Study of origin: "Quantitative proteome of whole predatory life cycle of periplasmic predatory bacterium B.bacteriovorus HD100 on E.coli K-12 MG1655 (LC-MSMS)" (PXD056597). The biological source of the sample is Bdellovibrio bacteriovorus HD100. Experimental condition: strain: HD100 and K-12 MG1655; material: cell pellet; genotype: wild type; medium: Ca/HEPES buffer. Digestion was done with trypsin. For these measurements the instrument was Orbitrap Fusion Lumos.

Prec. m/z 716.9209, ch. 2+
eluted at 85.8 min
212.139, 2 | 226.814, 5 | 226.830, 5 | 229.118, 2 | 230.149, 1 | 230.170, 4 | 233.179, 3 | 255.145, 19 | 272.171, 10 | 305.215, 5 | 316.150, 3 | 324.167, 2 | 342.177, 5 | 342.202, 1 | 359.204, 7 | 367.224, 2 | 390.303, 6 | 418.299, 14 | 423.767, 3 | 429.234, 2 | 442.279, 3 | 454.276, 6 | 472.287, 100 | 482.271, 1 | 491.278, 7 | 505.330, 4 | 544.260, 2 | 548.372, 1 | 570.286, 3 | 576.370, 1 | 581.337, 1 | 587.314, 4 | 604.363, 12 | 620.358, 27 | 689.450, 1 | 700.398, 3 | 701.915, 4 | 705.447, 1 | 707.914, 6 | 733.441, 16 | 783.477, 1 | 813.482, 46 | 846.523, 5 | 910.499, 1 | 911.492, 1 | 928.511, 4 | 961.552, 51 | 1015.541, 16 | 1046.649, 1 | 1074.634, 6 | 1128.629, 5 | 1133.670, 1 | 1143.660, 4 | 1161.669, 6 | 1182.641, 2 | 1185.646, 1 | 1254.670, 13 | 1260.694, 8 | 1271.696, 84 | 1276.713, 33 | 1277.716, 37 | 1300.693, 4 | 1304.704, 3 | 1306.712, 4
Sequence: (+304.21)-LSDLLDLSPR [99%]
Monoisotopic mass: 1431.8258 Da
Bonds covered: 8 of 9
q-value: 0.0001
Species: Bdellovibrio bacteriovorus
Stretches of unproven order: P9-R10
Ions assigned:
472.287 → y4
961.552 → b6
813.482 → y7
620.358 → b3
255.145 → y2-NH3
1015.541 → y9
733.441 → b4
418.299 → b1
272.171 → y2
359.204 → y3
454.276 → y4-H2O
390.303 → a1
1074.634 → b7
707.914 → parent-H2O 2+
1161.669 → b8
846.523 → b5
342.177 → y3-NH3
305.215 → tag ion
587.314 → y5
505.330 → b2
928.511 → y8
1143.660 → b8-H2O
700.398 → y6
570.286 → y5-NH3
316.150 → internal SDL
229.118 → internal DL
429.234 → internal SDLL
342.202 → internal DLL
705.447 → a4
1133.670 → a8
910.499 → y8-H2O